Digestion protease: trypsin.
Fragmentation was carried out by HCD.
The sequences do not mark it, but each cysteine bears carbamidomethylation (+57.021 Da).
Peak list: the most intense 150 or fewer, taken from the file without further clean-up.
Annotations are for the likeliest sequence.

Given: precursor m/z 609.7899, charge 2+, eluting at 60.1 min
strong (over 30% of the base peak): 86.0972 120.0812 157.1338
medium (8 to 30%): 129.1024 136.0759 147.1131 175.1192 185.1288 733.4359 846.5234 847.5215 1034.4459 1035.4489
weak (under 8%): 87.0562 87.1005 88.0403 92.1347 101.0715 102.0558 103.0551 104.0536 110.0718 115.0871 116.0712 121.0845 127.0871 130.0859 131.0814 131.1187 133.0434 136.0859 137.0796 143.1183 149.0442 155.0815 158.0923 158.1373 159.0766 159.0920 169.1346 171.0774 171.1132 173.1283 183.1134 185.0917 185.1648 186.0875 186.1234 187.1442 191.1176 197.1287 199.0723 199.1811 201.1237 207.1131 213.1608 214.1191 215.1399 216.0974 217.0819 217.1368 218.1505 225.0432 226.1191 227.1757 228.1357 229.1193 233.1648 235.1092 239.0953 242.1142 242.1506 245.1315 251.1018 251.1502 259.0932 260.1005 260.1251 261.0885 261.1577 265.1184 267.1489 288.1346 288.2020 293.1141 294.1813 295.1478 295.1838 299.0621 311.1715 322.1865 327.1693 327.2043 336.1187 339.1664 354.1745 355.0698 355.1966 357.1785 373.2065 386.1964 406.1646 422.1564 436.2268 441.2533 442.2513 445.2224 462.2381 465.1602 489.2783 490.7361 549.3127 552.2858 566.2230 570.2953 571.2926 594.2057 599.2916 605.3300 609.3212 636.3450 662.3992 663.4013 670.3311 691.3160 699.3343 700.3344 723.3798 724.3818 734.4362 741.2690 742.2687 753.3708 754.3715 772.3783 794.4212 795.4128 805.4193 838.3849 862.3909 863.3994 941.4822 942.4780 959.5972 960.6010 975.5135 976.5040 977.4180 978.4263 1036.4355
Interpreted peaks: 147.1131 (y1 +K), 294.1813 (y2 +F), 441.2533 (y3 +F), 570.2953 (y4 +E), 699.3343 (y5 +E), 862.3909 (y6 +Y), 977.4180 (y7 +D), 1034.4459 (y8 +G), 185.1288 (b2 +AL), 242.1506 (b3 +G), 357.1785 (b4 +D), 129.1024 (y1-H2O), 130.0859 (y1-NH3), 552.2858 (y4-H2O), 339.1664 (b4-H2O), 157.1338 (a2), 143.1183 (int(LG-CO)), 171.1132 (int(LG)), 259.0932 (int(EE)), 265.1184 (int(YE-CO)), 293.1141 (int(YE)), 336.1187 (int(GDY)), 406.1646 (int(EEF)), 422.1564 (int(YEE)), 465.1602 (int(GDYE)), 86.0972 (L/I immonium), 88.0403 (D immonium), 102.0558 (E immonium), 120.0812 (F immonium), 136.0759 (Y immonium), 87.1005 (L/I immonium isotope), 121.0845 (F immonium isotope), 137.0796 (Y immonium isotope), 158.1373 (a2 isotope), 295.1838 (y2 isotope), 700.3344 (y5 isotope), 863.3994 (y6 isotope), 978.4263 (y7 isotope), 1035.4489 (y8 isotope)
Possible identities:
1. ALGDYEEFFK	99%
Elemental formula: C58H79N11O18
Monoisotopic mass: 1217.5605 Da
Precursor error: +3.9 ppm
Share of listed intensity explained: 56%
Bonds covered: 8 of 9
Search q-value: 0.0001